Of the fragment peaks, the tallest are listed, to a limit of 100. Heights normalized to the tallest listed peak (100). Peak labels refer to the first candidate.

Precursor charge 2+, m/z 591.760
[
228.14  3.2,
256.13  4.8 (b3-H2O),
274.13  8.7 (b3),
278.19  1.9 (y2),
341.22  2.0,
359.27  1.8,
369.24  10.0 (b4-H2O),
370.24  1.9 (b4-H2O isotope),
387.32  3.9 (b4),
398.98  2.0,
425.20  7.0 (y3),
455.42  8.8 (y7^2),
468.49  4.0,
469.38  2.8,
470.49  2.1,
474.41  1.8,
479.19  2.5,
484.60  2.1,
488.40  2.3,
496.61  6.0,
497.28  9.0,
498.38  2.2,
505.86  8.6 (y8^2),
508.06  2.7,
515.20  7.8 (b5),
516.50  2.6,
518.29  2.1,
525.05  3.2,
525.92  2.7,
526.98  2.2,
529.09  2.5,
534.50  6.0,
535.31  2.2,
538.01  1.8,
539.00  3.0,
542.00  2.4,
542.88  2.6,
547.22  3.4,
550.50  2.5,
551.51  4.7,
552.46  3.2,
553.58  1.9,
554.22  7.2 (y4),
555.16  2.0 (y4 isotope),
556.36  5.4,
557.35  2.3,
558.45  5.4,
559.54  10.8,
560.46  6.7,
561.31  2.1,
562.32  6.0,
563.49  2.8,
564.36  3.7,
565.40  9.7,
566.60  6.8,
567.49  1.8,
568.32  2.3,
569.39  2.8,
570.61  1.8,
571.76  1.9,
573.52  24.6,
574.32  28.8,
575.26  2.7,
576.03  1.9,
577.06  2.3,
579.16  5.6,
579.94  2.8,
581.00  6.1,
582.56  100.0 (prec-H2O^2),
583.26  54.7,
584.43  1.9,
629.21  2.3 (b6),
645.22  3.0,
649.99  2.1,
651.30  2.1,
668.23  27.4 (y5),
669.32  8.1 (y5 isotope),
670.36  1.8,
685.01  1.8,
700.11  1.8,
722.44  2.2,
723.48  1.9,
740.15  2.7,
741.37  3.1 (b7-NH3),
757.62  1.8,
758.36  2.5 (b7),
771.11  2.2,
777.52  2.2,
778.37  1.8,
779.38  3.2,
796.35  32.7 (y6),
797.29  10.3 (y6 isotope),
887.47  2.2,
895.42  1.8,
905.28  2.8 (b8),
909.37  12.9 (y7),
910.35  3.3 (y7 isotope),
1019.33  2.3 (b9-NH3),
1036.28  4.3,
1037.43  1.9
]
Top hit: DGTLQNEM[Oxidation]MK
Chance of being right: 95%
Close rivals: none close
Modifications: oxidation on M8 | Explained intensity: 45% | Bonds covered: 7 of 9 | Neutral mass: 1181.505 Da

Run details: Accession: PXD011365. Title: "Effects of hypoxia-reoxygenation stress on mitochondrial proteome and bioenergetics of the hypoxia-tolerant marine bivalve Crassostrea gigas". The sample material stems from Magallana gigas. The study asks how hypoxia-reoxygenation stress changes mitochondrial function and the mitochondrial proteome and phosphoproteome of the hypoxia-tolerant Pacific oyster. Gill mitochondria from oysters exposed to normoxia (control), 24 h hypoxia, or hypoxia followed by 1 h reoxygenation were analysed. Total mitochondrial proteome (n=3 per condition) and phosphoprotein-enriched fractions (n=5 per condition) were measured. Sample conditions: material: gill mitochondria; extract: phosphoprotein-enriched mitochondrial proteins. The digest was prepared with trypsin. Fragments were measured at unit resolution, so match them within 0.5 m/z.